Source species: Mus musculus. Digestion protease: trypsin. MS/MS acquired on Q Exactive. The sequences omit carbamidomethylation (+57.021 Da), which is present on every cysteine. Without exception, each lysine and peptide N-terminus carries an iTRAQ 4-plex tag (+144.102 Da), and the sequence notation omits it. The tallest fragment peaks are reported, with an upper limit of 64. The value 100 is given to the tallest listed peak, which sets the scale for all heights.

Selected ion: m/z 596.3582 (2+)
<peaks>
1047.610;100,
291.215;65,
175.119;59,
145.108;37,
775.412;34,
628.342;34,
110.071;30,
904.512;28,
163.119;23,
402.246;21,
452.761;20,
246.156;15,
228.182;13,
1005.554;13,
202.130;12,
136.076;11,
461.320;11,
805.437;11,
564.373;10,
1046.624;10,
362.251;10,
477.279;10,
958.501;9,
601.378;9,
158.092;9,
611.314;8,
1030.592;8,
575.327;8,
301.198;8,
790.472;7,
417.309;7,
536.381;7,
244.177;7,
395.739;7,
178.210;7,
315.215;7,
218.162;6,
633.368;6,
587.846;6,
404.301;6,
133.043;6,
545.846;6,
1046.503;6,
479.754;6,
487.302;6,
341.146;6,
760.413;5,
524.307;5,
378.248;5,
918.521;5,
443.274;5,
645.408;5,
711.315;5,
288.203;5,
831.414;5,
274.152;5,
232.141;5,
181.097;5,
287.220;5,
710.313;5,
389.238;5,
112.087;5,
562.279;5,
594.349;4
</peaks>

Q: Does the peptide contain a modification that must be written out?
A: No, none.

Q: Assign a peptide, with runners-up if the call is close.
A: KFPENIR
Confidence in the match: 98%
Could also be: nothing close

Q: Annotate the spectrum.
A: 175.119 [y1], 145.108 [intact tag], 775.412 [y6], 628.342 [y5], 904.512 [b5], 402.246 [y3], 452.761 [b5++], 564.373 [b2], 158.092 [y1-NH3], 611.314 [y5-NH3], 790.472 [b4], 417.309 [b1], 536.381 [a2], 395.739 [b4++], 587.846 [precursor-NH3++], 341.146 [int. PEN], 288.203 [y2], 112.087 [Imm-R-NH3]

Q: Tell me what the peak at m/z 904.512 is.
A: That's b5 at m/z 904.512, in other words the first 5 residues (KFPEN), charge 1+.

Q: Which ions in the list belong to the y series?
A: y1, y2, y3, y5 and y6.

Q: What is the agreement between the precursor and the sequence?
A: Using the theoretical m/z of 596.3580, one obtains an error of +0.3 ppm.

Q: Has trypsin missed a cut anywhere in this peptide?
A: Missed cleavage count: 1; located after K1.